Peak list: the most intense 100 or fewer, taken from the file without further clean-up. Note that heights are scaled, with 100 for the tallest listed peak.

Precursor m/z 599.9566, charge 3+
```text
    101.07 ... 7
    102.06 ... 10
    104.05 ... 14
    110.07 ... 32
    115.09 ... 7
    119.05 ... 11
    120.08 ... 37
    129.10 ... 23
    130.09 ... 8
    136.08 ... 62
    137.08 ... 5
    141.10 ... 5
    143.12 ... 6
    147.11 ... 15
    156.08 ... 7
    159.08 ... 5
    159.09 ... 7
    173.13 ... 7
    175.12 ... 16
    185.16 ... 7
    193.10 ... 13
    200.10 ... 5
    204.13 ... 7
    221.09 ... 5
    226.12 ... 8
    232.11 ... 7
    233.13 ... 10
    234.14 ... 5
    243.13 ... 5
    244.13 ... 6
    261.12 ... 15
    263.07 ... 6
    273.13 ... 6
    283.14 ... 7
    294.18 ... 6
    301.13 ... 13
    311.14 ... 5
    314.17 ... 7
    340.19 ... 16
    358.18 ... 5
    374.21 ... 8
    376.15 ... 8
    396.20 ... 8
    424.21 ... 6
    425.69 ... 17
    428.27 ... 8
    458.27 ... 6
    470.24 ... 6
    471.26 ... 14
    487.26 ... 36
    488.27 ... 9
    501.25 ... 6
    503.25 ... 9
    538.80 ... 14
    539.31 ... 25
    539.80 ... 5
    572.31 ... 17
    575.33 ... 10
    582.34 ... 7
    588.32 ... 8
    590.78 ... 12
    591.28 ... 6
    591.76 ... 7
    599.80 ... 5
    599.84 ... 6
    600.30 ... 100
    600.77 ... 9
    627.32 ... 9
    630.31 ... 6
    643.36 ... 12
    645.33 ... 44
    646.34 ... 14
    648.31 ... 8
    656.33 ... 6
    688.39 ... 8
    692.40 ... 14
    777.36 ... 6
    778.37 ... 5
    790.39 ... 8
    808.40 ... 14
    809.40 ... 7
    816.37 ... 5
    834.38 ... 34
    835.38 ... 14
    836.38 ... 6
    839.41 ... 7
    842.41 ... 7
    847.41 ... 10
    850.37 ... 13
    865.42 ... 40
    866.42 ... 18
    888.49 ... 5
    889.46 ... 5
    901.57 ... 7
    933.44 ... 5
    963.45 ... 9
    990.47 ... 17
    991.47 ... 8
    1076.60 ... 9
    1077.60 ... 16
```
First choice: HYLSFEGVGYGTPSQR, probability 0.99
Molecular formula: C81H116N22O25
Calculated monoisotopic mass: 1796.8482 Da
Precursor error: -0.1 ppm
Share of listed intensity explained: 48%
Bonds covered: 11 of 15
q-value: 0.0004
Source protein: DnaJ heat shock protein family (Hsp40) member C28 (DNAJC28, A0A8V0YKV1)
Residues: 126-141
Species: Gallus gallus
Stretches of unproven order: H1-Y2, L3-S4, P13-Q15
Annotation:
101.07 imm. Q
102.06 imm. E
110.07 imm. H
120.08 imm. F
136.08 imm. Y
137.08 imm. Y M+1
159.08 GT internal
175.12 y1
193.10 GY-CO internal
221.09 GY internal
244.13 y4^2
273.13 a2
301.13 b2
314.17 y6-H2O^2
396.20 b3-H2O
424.21 y8-H2O^2
470.24 y4-NH3
487.26 y4
488.27 y4 M+1
501.25 b4
588.32 y5
627.32 y6-H2O
630.31 b5-H2O
645.33 y6
646.34 y6 M+1
648.31 b5
777.36 b6
778.37 b6 M+1
790.39 y7-H2O
808.40 y7
809.40 y7 M+1
816.37 b7-H2O
834.38 b7
835.38 b7 M+1
836.38 b7 M+2
847.41 y8-H2O
865.42 y8
866.42 y8 M+1
933.44 b8
990.47 b9
991.47 b9 M+1

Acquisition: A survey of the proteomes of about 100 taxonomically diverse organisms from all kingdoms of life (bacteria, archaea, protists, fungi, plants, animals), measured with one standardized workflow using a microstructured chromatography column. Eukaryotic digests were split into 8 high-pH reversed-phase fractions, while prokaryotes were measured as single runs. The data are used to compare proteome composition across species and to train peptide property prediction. Conditions of this sample: organism: Gallus gallus; fraction: high-pH fraction 7. The sample was digested using trypsin. The measurements used Q Exactive as the mass spectrometer and HCD for fragmentation.